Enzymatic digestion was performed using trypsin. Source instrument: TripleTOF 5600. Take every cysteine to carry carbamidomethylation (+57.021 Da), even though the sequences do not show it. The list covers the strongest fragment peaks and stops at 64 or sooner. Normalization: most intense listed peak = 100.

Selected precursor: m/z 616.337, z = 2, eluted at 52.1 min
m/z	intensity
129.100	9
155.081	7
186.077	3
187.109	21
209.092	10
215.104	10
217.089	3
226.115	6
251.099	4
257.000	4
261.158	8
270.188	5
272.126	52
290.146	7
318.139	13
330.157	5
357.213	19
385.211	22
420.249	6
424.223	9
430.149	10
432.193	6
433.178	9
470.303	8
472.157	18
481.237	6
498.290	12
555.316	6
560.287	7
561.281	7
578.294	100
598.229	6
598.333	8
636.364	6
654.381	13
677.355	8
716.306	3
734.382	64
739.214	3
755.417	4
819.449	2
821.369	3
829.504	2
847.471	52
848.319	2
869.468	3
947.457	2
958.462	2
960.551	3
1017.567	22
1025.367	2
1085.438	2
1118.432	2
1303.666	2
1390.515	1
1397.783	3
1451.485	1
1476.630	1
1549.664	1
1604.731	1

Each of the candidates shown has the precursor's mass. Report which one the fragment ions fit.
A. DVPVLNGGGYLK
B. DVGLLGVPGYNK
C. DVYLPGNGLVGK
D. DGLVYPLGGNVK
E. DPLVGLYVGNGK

Best fit: B
b and y ion matches: 2 for A, 15 for B, 2 for C, 2 for D and 0 for E.

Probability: 99%
What each peak is: 578.294 = y(5); 734.382 = y(7); 272.126 = b(3); 847.471 = y(8); 385.211 = b(4); 1017.567 = y(10); 187.109 = a(2); 357.213 = a(4); 654.381 = b(7); 498.290 = b(5); 215.104 = b(2); 424.223 = y(3); 261.158 = y(2); 677.355 = y(6); 155.081 = int(PG); 555.316 = b(6); 481.237 = y(4); 636.364 = b(7)-H2O; 960.551 = y(9)